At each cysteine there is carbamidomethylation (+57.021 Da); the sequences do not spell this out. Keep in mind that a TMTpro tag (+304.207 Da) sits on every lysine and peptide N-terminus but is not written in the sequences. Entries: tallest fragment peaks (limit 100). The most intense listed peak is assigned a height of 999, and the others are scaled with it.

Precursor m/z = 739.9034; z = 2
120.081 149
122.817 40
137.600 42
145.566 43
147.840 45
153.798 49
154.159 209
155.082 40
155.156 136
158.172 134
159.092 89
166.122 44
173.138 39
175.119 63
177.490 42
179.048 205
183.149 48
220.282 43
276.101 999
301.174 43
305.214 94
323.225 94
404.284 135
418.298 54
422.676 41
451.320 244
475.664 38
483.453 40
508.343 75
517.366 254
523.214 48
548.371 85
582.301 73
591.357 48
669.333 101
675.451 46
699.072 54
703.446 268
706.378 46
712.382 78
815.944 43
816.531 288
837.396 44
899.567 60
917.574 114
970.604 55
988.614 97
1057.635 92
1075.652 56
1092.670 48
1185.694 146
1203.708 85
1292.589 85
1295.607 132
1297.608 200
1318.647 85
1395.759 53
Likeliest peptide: VLWLTASQPC
Estimated probability: 99%
Elemental formula: C61[13C]7H108N14[15N]2O18S
Calculated monoisotopic mass: 1477.7924 Da
Protein: Lysophospholipid acyltransferase LPCAT4 (Lpcat4, Q6NVG1)
Organism: Mus musculus
Measured neutral mass: 1477.792 Da
Stretches of unproven order: none
Fragment matches:
179.048 → y1
276.101 → y2
404.284 → b1
517.366 → b2
703.446 → b3
816.531 → b4
917.574 → b5
988.614 → b6
1075.652 → b7
1203.708 → b8
899.567 → b5-H2O
970.604 → b6-H2O
1057.635 → b7-H2O
1185.694 → b8-H2O
675.451 → a3
159.092 → imm. W
305.214 → intact tag

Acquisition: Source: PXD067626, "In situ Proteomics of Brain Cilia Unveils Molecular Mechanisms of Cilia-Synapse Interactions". Source organism: Mus musculus. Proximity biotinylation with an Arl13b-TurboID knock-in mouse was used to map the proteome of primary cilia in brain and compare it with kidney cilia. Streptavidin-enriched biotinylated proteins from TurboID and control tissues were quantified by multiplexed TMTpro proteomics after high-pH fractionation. Sample details: extract: streptavidin-enriched biotinylated proteins; fraction: fraction 11. The peptides come from proteins digested with trypsin. MS2 fragmentation method: HCD.